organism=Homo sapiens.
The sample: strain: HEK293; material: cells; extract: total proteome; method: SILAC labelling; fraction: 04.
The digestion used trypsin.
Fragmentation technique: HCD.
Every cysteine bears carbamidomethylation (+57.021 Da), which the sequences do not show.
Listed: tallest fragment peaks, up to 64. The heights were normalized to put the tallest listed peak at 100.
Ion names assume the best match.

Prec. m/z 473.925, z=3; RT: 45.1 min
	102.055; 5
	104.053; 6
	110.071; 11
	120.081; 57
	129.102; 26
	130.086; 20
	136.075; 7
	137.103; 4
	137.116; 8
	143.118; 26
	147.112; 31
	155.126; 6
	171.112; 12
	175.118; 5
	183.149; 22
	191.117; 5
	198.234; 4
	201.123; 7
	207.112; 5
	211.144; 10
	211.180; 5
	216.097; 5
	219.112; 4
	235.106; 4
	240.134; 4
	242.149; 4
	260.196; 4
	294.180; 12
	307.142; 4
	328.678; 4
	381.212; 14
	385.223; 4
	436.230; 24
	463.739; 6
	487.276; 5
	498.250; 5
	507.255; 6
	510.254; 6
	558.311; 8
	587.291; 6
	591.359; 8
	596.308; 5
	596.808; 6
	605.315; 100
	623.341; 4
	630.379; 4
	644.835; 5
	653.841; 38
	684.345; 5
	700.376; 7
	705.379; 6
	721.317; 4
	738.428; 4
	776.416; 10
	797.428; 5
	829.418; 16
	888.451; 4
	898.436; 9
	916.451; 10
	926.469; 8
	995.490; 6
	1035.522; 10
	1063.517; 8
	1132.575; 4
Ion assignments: 147.112 (y1), 294.180 (y2), 381.212 (y3), 510.254 (y4), 623.341 (y5), 605.315 (y10(2+)), 653.841 (y11(2+)), 436.230 (y11(3+)), 211.144 (b2), 797.428 (b7), 129.102 (y1-H2O), 130.086 (y1-NH3), 596.308 (y10-H2O(2+)), 596.808 (y10-NH3(2+)), 644.835 (y11-H2O(2+)), 183.149 (a2), 207.112 (int SF-CO), 235.106 (int SF), 587.291 (int PREGF), 684.345 (int PPREGF), 700.376 (int PREGFL), 102.055 (imm(E)), 120.081 (imm(F))
Top hit: LPPREGFLESFK (confidence 0.99)
Modified residues: none
Elemental formula: C67H102N16O18
Monoisotopic mass: 1418.7558 Da
Taxon: Homo sapiens
Precursor neutral mass: 1418.753 Da
Residues the ladder does not order: P3-F7